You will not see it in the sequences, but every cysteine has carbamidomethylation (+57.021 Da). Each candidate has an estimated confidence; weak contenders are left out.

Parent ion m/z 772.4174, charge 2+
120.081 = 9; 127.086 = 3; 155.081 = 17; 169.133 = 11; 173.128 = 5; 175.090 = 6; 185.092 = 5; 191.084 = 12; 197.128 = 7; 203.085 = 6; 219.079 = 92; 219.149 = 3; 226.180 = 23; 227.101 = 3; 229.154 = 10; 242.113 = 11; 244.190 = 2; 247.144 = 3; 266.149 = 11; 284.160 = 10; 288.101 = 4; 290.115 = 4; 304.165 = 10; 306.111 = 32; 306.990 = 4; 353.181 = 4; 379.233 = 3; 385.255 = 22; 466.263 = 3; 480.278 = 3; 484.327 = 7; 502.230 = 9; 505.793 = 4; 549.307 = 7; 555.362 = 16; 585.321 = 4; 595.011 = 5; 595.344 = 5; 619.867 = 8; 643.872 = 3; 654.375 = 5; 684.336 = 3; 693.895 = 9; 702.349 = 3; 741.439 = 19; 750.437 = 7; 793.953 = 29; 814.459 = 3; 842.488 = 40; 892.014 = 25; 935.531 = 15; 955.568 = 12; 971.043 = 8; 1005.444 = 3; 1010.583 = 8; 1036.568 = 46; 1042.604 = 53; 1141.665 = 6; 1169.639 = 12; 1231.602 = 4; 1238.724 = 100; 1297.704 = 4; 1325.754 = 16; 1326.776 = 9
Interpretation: M[+15.9949]ASPVSITWAVRPL
Reliability: 99%
Alternatives: none close
Chemical formula: C70H114N18O19S | Monoisotopic mass: 1542.8228 Da | Protein: Kallikrein-11 (KLK11, Q9UBX7) | Order taken from the database: M1-A2, P13-L14
Peaks accounted for: {"y2": 229.154, "y3": 385.255, "y4": 484.327, "y5": 555.362, "y6": 741.439, "y7": 842.488, "y8": 955.568, "y9": 1042.604, "y10": 1141.665, "y11": 1238.724, "y11++": 619.867, "y12": 1325.754, "b2": 219.079, "b3": 306.111, "b5": 502.230, "b7": 702.349, "y12-H2O++": 654.375, "b2-CH4SO": 155.081, "b3-CH4SO": 242.113, "b3-H2O": 288.101, "b7-H2O": 684.336, "a2": 191.084, "int(PV-CO)": 169.133, "int(SP)": 185.092, "int(PV)": 197.128, "int(SPV-H2O)": 266.149, "int(SPV)": 284.160}

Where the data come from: Species: Homo sapiens. Fragmented using HCD.